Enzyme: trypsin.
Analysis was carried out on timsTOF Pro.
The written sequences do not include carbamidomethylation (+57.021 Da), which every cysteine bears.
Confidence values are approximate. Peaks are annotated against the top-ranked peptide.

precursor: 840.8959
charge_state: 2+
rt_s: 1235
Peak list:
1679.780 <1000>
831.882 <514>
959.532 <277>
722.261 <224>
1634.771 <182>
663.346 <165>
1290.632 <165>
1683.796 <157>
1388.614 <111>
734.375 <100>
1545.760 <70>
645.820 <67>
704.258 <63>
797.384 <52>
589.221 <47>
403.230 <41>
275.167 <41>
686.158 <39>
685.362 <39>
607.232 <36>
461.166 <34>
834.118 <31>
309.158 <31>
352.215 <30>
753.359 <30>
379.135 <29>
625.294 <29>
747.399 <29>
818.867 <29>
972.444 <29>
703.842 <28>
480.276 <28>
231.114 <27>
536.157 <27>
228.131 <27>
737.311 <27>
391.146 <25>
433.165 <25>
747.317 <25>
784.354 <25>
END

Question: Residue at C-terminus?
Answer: Residue: lysine (K).

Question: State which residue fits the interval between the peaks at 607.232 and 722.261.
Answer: The two peaks differ by 115.029; this matches aspartate (D), residue mass 115.027.

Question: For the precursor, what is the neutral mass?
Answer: The m/z less the proton mass (1.00728), all multiplied by 2, is 1679.777 Da.

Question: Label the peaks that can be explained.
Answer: y2 = 275.167; y3 = 403.230; b4-NH3 = 461.166; y8 2+ = 480.276; b5-H2O = 589.221; b5 = 607.232; y11 2+ = 645.820; y5 = 663.346; int PKAPYQ = 685.362; b6-H2O = 704.258; b6 = 722.261; y6 = 734.375; parent-H2O 2+ = 831.882; y8 = 959.532; y11 = 1290.632; b12-H2O = 1388.614

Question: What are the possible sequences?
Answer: QFDSEDPKAPYQQK
Probability correct: 99%
Other possibilities: none